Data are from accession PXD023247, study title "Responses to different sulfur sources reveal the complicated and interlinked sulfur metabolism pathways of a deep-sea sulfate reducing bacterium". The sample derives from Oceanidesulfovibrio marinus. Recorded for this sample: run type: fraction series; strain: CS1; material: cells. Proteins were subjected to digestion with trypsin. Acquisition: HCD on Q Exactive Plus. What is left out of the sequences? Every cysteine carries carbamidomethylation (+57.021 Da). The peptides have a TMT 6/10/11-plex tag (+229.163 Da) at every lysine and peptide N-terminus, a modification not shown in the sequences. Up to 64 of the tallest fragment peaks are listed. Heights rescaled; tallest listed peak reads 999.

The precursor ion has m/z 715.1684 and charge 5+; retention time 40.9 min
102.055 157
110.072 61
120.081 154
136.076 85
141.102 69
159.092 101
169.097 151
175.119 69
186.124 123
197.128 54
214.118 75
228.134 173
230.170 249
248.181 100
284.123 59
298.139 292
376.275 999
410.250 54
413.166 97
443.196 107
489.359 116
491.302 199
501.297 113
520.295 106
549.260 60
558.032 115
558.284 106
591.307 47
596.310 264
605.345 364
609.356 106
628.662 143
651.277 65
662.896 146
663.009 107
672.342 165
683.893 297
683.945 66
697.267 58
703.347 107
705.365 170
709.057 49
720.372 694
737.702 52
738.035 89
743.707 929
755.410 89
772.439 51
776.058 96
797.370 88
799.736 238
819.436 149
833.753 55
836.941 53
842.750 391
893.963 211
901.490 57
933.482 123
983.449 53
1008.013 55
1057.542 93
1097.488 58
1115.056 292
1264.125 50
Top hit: RDGRPLDYLGHYNPMVDPAEINVDNDK (confident, 99%)
Precursor mass error: +3.5 ppm
Explained intensity: 75%
Bonds covered: 18 of 26
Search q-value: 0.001
Precursor neutral mass: 3570.806 Da
Order not fixed by the main ion series: R1-D2, G3-D7, Y8-H11
Fragment annotation:
102.055	imm E
110.072	imm H
136.076	imm Y
141.102	PA-28 internal
169.097	PA internal
186.124	NV-28 internal
214.118	NV internal
228.134	IN internal
230.170	whole tag
284.123	DPA internal
298.139	PAE internal
376.275	y1
413.166	DPAE internal
443.196	PMVD internal
491.302	y2
501.297	b2
520.295	b7^2
596.310	b13^3
605.345	y3
628.662	b14^3
703.347	y4-17
705.365	b16^3
720.372	y4
743.707	b17^3
755.410	b11^2
776.058	b18^3
799.736	b19^3
819.436	y5
836.941	b12^2
842.750	b20^3
893.963	b13^2
933.482	y6
1008.013	b15^2
1057.542	b16^2
1115.056	b17^2